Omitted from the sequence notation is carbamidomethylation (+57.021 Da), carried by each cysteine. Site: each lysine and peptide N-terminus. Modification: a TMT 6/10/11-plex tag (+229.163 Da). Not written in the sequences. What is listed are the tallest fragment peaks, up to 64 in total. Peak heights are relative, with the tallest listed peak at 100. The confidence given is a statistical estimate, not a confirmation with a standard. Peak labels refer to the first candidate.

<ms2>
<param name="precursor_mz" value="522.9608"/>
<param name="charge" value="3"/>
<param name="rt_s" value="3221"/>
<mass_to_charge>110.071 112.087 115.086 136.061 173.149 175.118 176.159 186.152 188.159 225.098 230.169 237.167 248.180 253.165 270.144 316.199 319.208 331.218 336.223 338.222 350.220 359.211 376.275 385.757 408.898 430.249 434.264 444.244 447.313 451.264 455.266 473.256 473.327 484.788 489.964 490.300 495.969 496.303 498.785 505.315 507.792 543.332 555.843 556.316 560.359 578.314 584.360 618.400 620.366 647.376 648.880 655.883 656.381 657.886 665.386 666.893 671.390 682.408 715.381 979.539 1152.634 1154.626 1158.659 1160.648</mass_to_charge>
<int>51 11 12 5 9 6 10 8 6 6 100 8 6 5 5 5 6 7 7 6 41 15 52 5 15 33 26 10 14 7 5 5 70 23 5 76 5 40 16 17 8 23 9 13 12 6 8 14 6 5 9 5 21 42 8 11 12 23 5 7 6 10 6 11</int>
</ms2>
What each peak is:
- 376.275: y1 +K
- 473.327: y2 +P
- 237.167: y2(2+)
- 359.211: b1 +E
- 430.249: b2 +A
- 543.332: b3 +L
- 350.220: b4(2+) +R
- 584.360: y3-H2O
- 671.390: y4-H3PO4
- 555.843: y8-H3PO4(2+)
- 682.408: b4-NH3
- 434.264: b6-H3PO4(2+)
- 498.785: b7-H3PO4(2+)
- 331.218: a1
- 490.300: precursor-H3PO4(3+)
- 112.087: imm(R-NH3)
- 230.169: tag ion
Peptide: EALRVS[Phospho]EPK
Match confidence: 0.99
Calculated mass: 1565.8584 Da; Error: +1.4 ppm; Matched intensity: 51%; Bond coverage: 6 of 8; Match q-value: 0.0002; Neutral mass: 1565.861 Da; Order not fixed by the main ion series: V5-E7

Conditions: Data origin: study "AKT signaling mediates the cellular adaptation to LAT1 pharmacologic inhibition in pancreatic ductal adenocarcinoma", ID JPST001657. The sample comes from Homo sapiens. Protease for the digest: trypsin. Spectra were acquired on Q Exactive.